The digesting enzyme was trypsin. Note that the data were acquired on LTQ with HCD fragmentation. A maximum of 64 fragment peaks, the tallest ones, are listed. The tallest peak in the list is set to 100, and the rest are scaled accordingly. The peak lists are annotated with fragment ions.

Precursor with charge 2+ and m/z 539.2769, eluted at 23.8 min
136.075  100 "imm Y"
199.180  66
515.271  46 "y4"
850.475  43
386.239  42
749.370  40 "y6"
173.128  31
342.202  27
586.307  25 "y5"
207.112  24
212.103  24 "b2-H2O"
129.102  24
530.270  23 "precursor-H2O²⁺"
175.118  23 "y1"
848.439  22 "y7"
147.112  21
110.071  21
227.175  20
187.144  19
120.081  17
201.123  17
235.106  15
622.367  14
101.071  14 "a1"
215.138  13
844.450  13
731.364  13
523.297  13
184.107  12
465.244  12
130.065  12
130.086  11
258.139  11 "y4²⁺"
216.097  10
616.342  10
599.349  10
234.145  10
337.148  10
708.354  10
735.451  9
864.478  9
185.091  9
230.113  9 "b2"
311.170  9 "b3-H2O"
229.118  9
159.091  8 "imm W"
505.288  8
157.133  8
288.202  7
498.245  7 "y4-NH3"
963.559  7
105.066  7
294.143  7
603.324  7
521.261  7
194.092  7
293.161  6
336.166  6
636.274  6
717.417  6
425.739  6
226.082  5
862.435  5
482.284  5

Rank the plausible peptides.
QTVYAPGWR (secure)

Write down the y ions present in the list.
y1, y4, y5, y6 and y7.

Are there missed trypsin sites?
No missed sites.